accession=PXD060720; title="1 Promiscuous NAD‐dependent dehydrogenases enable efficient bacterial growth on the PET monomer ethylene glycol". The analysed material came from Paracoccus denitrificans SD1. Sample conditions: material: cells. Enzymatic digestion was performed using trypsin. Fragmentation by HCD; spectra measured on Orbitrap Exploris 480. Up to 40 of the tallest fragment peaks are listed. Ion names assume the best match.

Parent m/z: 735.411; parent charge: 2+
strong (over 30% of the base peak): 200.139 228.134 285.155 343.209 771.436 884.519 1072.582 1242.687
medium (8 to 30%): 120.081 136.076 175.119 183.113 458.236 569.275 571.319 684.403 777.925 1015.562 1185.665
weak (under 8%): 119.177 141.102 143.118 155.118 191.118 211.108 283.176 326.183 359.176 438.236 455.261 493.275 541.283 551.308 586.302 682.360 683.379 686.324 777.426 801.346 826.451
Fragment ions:
175.12 → y1 +R
343.21 → y3 +PA
458.24 → y4 +D
571.32 → y5 +L
684.40 → y6 +I
771.44 → y7 +S
884.52 → y8 +I
1015.56 → y9 +M
1072.58 → y10 +G
1185.67 → y11 +L
1242.69 → y12 +G
228.13 → b2 +NL
285.16 → b3 +G
455.26 → b5 +LG
586.30 → b6 +M
326.18 → y3-NH3
211.11 → b2-NH3
438.24 → b5-NH3
569.28 → b6-NH3
682.36 → b7-NH3
200.14 → a2
359.18 → internal-GLGM
Peptide candidates:
- NLGLGMISILDPAR - 99%
Chemical formula: C64H112N18O19S | Calculated monoisotopic mass: 1468.8072 Da | Matched intensity: 84% | Protein: Cob(II)yrinic acid a,c-diamide reductase (Pden_2527, A1B520) | Location: 147-160 | Protein's organism: Paracoccus denitrificans | Order taken from the database: N1-L2, P12-A13